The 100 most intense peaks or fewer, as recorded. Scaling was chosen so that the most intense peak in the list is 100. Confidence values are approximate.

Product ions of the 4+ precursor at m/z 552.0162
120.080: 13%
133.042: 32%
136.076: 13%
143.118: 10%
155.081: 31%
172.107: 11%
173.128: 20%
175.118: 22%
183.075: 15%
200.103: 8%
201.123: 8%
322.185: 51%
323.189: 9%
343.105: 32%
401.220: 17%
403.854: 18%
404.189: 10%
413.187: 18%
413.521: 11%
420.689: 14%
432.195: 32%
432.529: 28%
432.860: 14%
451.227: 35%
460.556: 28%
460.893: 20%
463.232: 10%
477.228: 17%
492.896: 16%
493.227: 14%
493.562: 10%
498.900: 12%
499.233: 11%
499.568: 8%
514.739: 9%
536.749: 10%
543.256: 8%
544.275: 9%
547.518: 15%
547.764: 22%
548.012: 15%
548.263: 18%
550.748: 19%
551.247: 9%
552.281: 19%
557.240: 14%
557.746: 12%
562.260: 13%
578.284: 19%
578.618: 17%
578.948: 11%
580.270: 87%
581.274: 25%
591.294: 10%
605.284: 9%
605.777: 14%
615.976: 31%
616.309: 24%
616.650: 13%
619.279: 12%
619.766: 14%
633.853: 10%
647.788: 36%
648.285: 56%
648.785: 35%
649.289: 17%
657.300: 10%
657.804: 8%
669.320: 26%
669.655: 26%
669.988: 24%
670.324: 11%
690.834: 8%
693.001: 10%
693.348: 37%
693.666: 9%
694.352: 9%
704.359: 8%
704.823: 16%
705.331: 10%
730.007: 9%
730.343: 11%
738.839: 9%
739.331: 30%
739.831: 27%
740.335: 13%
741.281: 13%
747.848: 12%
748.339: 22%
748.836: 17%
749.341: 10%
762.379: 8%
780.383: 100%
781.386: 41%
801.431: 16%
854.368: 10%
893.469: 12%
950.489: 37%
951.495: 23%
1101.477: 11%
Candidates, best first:
1) QAC[+57.0215]IDRPNYHGISIEEFR - 99%
Elemental formula: C95H145N29O30S
Calculated monoisotopic mass: 2204.0433 Da
Precursor error: -3.4 ppm
Share of listed intensity explained: 63%
Backbone bonds with an ion: 13 of 17
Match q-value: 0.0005
Taxon: Caenorhabditis elegans
Observed mass: 2204.036 Da
Order not fixed by the main ion series: D5-Y9
Fragment ions:
y6 780.383
y4 580.270
b11-17^2 648.285
y2 322.185
y6+i 781.386
y5 693.348
y8 950.489
b11-18^2 647.788
y3 451.227
b11-17^2+i 648.785
imm C(cam) 133.042
b3-17 343.105
y15^3 615.976
y16^3 669.320
y16^3+i 669.655
y4+i 581.274
y16^3+2i 669.988
y15^3+i 616.309
y8+i 951.495
b13-17^2 748.339
y1 175.118
parent-17^4 547.764
internal-IS-28 173.128
y14^3 578.284
parent-17^4+2i 548.263
b13-17^2+i 748.836
y14^3+i 578.618
b11-17^2+2i 649.289
b12-17^2 704.823
parent-18^4 547.518
b2-17 183.075
parent-17^4+i 548.012
b10-17^2 619.766
imm Y 136.076
imm F 120.080
y4-18 562.260
y7 893.469
b13-18^2 747.848
b10-18^2 619.279
y14^3+2i 578.948
b9-17 1101.477
a2 172.107
y16^3+3i 670.324
y17^3 693.001
b13-17^2+2i 749.341
y2+i 323.189
y9^2 544.275
y5+i 694.352
y6-18 762.379
internal-IS 201.123
b2 200.103

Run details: The analysed material came from Caenorhabditis elegans. Sample conditions: material: embryos; treatment: heat stress (26 °C); extract: GFP-Trap immunoprecipitation. Digestion: trypsin. The spectra come from Orbitrap Exploris 480, and fragmentation was by HCD.